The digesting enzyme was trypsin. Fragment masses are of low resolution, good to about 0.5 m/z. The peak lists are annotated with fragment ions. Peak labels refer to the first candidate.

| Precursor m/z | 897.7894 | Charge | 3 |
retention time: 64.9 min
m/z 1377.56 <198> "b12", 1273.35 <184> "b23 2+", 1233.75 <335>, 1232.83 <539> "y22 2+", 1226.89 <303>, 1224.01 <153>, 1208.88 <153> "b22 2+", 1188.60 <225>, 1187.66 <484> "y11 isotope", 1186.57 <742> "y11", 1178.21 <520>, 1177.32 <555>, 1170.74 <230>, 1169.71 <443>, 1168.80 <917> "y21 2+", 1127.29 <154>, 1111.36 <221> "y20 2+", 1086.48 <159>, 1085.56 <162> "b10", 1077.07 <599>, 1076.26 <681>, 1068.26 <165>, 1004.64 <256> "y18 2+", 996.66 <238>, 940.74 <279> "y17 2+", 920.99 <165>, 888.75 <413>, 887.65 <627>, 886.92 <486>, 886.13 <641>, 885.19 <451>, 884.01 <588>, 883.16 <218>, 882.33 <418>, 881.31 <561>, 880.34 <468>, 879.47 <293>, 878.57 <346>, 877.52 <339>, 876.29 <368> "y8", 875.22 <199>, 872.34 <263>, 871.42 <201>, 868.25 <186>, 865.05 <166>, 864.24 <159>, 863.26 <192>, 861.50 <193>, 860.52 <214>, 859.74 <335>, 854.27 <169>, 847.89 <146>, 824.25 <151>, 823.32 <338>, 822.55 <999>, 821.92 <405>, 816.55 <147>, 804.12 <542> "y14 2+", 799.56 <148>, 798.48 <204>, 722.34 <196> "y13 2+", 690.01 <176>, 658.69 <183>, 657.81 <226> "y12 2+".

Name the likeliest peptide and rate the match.
NIKDNVQGTDYEKPVNEAITSVEK
Est. probability: 0.99